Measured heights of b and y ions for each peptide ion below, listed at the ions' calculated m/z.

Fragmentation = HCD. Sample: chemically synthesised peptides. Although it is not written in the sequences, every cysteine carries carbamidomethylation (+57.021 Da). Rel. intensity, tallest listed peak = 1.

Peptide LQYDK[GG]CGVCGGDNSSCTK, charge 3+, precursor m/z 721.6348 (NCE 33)
<peaks>
147.113,0.13 y1
242.150,0.61 b2
248.160,0.12 y2
405.213,0.07 b3
408.191,0.20 y3
495.223,0.21 y4
520.240,0.03 b4
543.203,0.10 y10++
582.255,0.21 y5
696.298,0.27 y6
811.325,0.15 y7
822.332,0.14 y14++
868.346,0.31 y8
879.846,0.04 y15++
925.368,0.90 y9
961.377,0.16 y16++
979.430,0.04 b7
1078.499,0.08 b8
1085.399,1.00 y10
1184.467,0.10 y11
1241.489,0.35 y12
1401.519,0.23 y13
</peaks>

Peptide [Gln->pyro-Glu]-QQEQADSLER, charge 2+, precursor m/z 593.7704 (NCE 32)
<peaks>
175.119,0.27 y1
240.098,0.93 b2
304.162,0.25 y2
369.140,0.34 b3
417.246,0.16 y3
474.225,0.01 y8++
497.199,0.14 b4
504.278,0.61 y4
568.236,0.12 b5
619.305,0.84 y5
683.263,0.01 b6
690.342,1.00 y6
818.400,0.31 y7
947.443,0.15 y8
</peaks>

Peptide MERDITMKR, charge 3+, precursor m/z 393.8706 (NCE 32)
<peaks>
175.119,0.89 y1
217.631,0.06 y3++
261.090,0.07 b2
266.613,0.33 b4++
268.155,0.06 y4++
303.214,0.49 y2
324.697,0.07 y5++
434.254,0.87 y3
524.782,1.00 y8++
532.218,1.00 b4
535.302,0.82 y4
645.302,0.25 b5
648.386,0.07 y5
746.350,0.06 b6
763.413,0.10 y6
</peaks>

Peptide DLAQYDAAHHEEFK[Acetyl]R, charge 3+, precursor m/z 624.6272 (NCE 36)
<peaks>
175.119,0.16 y1
229.118,0.80 b2
300.155,0.14 b3
345.224,0.03 y2
444.222,0.30 y6++
492.293,0.18 y3
512.752,0.49 y7++
548.270,0.12 y8++
583.789,0.42 y9++
621.336,0.24 y4
641.302,0.37 y10++
722.834,0.76 y11++
750.378,0.54 y5
786.863,0.11 y12++
822.382,0.40 y13++
887.437,1.00 y6
1024.496,0.43 y7
1095.533,0.17 y8
1166.570,0.11 y9
1281.597,0.10 y10
1444.660,0.06 y11
</peaks>

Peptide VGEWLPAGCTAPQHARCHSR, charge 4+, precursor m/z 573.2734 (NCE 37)
<peaks>
157.097,0.16 b2
175.119,0.15 y1
187.085,0.05 y4+++
239.119,0.09 y5+++
286.140,0.20 b3
383.521,0.05 y9+++
462.222,0.10 y7++
472.219,0.12 b4
526.252,0.04 y8++
569.263,0.32 y15+++
574.778,0.66 y9++
585.303,0.15 b5
610.297,0.33 y10++
660.821,0.49 y11++
715.342,0.05 y5
740.836,0.22 y12++
769.347,1.00 y13++
804.865,0.84 y14++
853.392,0.79 y15++
909.934,0.05 y16++
</peaks>

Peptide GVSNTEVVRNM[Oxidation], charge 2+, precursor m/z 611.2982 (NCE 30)
<peaks>
157.097,0.44 b2
166.053,0.12 y1
244.129,0.21 b3
280.096,0.18 y2
358.172,0.05 b4
436.197,0.87 y3
459.220,0.15 b5
533.253,0.05 y9++
535.266,0.97 y4
588.262,0.07 b6
634.334,1.00 y5
687.331,0.06 b7
763.377,0.96 y6
864.424,0.70 y7
942.500,0.15 b9
978.467,0.25 y8
1056.543,0.05 b10
1065.499,0.47 y9
</peaks>

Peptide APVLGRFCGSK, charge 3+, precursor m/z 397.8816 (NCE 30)
<peaks>
147.113,0.12 y1
169.097,0.12 b2
234.145,0.04 y2
268.166,0.02 b3
291.166,0.05 y3
406.198,0.17 y7++
462.740,1.00 y8++
512.274,0.81 y9++
560.800,0.17 y10++
598.265,0.03 y5
811.388,0.16 y7
924.472,0.17 y8
1023.540,0.04 y9
</peaks>